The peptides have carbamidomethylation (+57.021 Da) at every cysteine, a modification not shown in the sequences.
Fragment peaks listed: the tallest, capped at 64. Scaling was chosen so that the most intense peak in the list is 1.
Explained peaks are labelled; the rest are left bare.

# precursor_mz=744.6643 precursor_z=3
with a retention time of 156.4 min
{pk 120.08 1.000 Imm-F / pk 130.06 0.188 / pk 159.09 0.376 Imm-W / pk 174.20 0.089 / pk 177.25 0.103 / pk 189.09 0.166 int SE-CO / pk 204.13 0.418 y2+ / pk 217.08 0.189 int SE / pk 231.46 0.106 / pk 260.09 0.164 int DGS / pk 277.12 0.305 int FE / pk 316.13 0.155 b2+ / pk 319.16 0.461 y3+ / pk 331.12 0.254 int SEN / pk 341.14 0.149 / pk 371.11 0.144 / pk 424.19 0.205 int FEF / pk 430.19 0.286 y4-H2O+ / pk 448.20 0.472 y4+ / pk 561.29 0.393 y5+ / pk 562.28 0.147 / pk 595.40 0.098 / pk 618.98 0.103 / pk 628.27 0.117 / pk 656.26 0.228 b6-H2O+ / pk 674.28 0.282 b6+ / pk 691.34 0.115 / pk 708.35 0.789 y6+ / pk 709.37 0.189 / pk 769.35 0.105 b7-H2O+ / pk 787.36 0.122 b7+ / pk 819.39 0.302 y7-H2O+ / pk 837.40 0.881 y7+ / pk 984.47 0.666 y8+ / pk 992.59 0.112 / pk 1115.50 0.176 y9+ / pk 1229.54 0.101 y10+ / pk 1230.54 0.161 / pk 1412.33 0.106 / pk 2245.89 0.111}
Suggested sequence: WEDGSVISENMFEFLEDGK
Estimated confidence: near certain, 99%
Calculated monoisotopic mass: 2230.9729 Da
Backbone bonds with an ion: 12 of 18
Protein's organism: Homo sapiens
Precursor neutral mass: 2230.971 Da

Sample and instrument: The specimen is from Homo sapiens. Conditioned media (48 h supplement-free culture or L-PRF), 3 kDa ultrafiltration, BCA assay, 10 µg protein trypsin digested; 0.5 µg peptides on Ultimate 3000 nano-LC with Orbitrap Exploris 480, label-free quantitation. Sample conditions: material: L-PRF conditioned medium; extract: conditioned medium, 3 kDa ultrafiltration. Protease used: trypsin. Fragmented using HCD.